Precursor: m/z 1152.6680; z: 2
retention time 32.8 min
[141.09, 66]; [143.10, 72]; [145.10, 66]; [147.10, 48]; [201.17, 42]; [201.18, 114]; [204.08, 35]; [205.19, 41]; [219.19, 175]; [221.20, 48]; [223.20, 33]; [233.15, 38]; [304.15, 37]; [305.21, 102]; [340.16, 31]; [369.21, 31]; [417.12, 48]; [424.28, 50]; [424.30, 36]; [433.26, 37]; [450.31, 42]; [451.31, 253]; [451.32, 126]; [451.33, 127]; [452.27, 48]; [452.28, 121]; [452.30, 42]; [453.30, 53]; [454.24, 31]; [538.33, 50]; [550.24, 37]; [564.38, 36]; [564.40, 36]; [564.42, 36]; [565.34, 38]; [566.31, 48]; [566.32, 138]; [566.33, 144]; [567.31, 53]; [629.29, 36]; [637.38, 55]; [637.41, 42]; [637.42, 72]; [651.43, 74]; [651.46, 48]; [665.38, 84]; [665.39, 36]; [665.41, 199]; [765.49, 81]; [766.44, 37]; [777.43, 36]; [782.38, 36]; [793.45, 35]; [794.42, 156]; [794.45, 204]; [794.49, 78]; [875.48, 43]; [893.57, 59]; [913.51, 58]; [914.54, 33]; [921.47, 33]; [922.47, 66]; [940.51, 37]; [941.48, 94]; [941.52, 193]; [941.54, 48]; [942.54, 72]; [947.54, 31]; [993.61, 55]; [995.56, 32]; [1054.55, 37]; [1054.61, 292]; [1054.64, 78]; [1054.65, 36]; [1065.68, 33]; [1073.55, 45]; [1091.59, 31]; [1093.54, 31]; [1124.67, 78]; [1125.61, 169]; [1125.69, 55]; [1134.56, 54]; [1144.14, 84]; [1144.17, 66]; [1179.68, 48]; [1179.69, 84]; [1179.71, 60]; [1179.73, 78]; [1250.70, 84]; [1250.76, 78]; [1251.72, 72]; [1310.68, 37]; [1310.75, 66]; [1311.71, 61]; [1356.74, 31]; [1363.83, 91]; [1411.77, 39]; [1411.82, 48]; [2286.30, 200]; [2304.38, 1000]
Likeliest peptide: [+304.2054]-FNVEFIAGGATQNSIK[+304.2054] [confident]
Formula: C90[13C]14H166N26[15N]2O30
Monoisotopic mass: 2303.2735 Da
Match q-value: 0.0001
From protein: Adenosine kinase (Ahy_A02g005504, A0A445E7D6)
Position in protein: 57-72
Species: Arachis hypogaea
Neutral mass: 2303.321 Da
Peak labels: 305.21 is tag ion, 424.28 is a1, 451.32 is y1, 452.28 is b1, 538.33 is a2, 564.40 is y2, 566.32 is b2, 637.41 is a3, 651.43 is y3, 665.39 is b3, 765.49 is y4, 766.44 is a4, 794.45 is b4, 913.51 is a5, 941.52 is b5, 1125.61 is b7, 1144.14 is precursor-NH3++, 1179.68 is y9, 1250.70 is y10, 1310.68 is b10, 1411.77 is b11

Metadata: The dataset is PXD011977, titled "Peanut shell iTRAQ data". Species sampled: Arachis hypogaea. Conditions of this sample: run type: fraction series; material: shell; extract: high-pH reversed-phase peptide fraction; itraq channels: mixed treatment conditions. Digest: trypsin. What were the spectra measured on? TripleTOF 5600.